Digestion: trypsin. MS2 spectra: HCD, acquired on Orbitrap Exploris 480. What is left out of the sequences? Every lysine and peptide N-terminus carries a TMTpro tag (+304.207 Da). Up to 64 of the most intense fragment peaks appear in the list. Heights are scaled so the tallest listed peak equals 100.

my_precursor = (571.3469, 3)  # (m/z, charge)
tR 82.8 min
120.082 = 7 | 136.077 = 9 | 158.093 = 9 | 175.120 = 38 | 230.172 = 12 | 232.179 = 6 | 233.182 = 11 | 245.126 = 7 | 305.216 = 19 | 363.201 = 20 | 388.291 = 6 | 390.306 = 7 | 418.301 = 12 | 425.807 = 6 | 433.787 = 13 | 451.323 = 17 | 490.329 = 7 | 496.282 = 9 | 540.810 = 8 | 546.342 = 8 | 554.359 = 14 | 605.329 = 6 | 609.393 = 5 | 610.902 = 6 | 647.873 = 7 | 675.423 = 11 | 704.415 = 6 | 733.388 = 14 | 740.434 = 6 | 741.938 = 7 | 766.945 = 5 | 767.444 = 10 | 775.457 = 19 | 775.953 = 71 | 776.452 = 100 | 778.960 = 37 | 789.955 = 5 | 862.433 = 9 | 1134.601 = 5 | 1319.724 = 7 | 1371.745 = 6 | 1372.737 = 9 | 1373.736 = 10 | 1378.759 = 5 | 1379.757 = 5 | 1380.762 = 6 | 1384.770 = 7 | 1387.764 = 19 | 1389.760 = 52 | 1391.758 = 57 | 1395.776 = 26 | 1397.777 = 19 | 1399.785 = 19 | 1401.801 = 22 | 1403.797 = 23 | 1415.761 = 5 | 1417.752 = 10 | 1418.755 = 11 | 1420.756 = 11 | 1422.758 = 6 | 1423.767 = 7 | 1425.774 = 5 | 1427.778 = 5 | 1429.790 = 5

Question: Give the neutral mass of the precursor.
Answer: First m/z − 1.00728, then × 3: 1711.019 Da.

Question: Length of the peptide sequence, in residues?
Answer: Its length is 9 residues.

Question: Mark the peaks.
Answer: y1 +R 175.120 | y3 +TS 363.201 | y5 +LE 605.329 | y6 +Q 733.388 | y7 +E 862.433 | y8 2+ +K 647.873 | b1 +L 418.301 | b2 2+ +K 425.807 | b3 2+ +E 490.329 | b4 2+ +Q 554.359 | b5 2+ +L 610.902 | b6 2+ +E 675.423 | y1-NH3 158.093 | y2-NH3 245.126 | a1 390.306 | cleaved tag 305.216

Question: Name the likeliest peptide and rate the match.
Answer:
1) LKEQLETSR - firm

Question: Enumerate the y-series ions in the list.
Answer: y1, y3, y5, y6, y7 and y8.

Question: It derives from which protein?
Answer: Afadin- and alpha-actinin-binding protein (Ssx2ip, Q8VC66), residues 141 to 149.